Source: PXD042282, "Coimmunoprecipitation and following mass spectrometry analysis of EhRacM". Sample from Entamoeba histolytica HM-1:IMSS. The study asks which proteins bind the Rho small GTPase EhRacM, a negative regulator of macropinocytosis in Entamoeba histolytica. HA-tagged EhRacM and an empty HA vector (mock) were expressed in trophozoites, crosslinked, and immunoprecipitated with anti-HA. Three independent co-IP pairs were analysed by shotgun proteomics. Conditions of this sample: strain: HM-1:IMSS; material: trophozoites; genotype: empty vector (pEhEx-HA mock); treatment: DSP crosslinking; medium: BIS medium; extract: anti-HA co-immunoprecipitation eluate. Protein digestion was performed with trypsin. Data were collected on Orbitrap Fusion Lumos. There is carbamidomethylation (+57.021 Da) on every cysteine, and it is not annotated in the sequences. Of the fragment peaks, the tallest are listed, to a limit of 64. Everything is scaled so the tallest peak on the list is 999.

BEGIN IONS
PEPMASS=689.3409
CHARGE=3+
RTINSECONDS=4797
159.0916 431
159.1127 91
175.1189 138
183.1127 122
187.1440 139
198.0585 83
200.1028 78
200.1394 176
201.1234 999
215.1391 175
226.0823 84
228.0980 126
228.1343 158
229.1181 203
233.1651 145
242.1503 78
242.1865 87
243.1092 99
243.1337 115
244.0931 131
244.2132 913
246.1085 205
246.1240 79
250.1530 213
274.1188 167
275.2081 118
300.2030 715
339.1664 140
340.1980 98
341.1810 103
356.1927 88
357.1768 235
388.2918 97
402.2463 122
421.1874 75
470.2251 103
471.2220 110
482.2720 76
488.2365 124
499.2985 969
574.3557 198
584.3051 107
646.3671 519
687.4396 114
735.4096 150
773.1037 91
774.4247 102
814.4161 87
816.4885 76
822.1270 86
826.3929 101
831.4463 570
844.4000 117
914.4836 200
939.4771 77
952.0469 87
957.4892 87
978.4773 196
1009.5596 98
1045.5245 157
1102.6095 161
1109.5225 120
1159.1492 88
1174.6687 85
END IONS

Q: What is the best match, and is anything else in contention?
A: SGTLEINELMM(+15.99)GQFPGGIR (0.95)

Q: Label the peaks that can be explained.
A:
m/z 175.1189: y_1
m/z 402.2463: y_4
m/z 499.2985: y_5
m/z 250.1530: y_5^2+
m/z 646.3671: y_6
m/z 774.4247: y_7
m/z 831.4463: y_8
m/z 978.4773: y_9
m/z 1109.5225: y_10
m/z 246.1085: b_3
m/z 488.2365: b_5
m/z 844.4000: b_8
m/z 957.4892: b_9
m/z 482.2720: y_5-NH3
m/z 814.4161: y_8-NH3
m/z 914.4836: y_9-CH4SO
m/z 1045.5245: y_10-CH4SO
m/z 228.0980: b_3-H2O
m/z 341.1810: b_4-H2O
m/z 470.2251: b_5-H2O
m/z 826.3929: b_8-H2O
m/z 939.4771: b_9-H2O
m/z 228.1343: GGI internal
m/z 339.1664: EIN-H2O internal
m/z 357.1768: EIN internal

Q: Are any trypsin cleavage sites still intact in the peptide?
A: Count: 0.

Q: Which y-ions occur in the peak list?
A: y1, y4, y5, y6, y7, y8, y9 and y10.

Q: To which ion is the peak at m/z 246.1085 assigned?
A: The ion b_3 gives the peak at m/z 246.1085; it corresponds to the first 3 residues (SGT), charge 1+.